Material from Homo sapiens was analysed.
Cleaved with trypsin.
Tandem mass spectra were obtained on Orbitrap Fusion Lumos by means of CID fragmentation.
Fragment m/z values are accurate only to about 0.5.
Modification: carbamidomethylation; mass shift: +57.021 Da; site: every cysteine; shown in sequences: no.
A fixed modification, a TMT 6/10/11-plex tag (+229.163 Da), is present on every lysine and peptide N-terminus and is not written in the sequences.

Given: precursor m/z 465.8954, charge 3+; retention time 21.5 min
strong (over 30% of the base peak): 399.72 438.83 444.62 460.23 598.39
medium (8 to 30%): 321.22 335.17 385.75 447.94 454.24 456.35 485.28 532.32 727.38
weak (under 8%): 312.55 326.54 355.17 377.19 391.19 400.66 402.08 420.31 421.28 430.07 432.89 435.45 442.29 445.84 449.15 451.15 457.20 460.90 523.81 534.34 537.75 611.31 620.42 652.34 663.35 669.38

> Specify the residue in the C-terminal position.
That is arginine (R).

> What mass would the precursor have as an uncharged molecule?
1394.664 Da, where the mass equals 3 times (m/z − 1.00728).

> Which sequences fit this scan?
MGNHELYM[Oxidation]R (prob. 99%)

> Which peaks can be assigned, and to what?
b_4^2: 335.17
b_5^2: 399.72
y_6^2: 432.89
b_6^2: 456.35
precursor-H2O^3: 460.23
y_3: 485.28
b_3: 532.32
b_7^2: 537.75
y_4: 598.39
b_8^2: 611.31
b_4-NH3: 652.34
b_4: 669.38
y_5: 727.38

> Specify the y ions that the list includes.
y3, y4, y5 and y6.

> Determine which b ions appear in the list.
b3, b4, b5, b6, b7 and b8.

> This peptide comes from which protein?
Moesin (MSN, P26038), residues 285 to 293 (not unique: other genes encoding it, 2).